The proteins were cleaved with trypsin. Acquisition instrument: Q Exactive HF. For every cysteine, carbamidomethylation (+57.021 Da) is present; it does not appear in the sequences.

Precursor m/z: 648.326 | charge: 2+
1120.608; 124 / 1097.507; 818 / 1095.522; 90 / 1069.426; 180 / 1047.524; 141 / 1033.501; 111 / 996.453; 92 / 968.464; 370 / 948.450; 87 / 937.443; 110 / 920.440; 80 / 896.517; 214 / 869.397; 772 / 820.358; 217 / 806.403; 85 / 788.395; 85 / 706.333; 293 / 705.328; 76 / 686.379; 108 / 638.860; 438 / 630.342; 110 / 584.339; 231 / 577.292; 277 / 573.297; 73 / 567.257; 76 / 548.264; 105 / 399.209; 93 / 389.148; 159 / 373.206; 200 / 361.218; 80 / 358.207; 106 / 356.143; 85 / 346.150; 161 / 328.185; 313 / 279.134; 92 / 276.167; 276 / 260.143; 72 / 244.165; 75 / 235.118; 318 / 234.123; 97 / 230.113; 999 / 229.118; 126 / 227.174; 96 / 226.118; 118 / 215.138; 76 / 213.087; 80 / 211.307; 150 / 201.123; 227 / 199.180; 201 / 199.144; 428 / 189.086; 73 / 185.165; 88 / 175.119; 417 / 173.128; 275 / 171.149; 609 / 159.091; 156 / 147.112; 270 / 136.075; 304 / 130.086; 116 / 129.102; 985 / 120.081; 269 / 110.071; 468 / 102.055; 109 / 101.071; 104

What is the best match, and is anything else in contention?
{"VVEVYESESVR": 0.99}

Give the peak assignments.
102.055 (imm(E)) | 136.075 (imm(Y)) | 171.149 (a2) | 175.119 (y1) | 199.144 (b2) | 328.185 (b3) | 361.218 (y3) | 577.292 (y5) | 706.333 (y6) | 869.397 (y7) | 968.464 (y8) | 1097.507 (y9)

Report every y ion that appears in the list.
y1, y3, y5, y6, y7, y8 and y9.

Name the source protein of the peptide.
Titin-like isoform X3 (LOC116288075, A0A6P8HDK5, Actinia tenebrosa), residues 3530 to 3540.

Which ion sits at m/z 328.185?
The peak at m/z 328.185 is the ion b3, which here means the first 3 residues (VVE), charge 1+.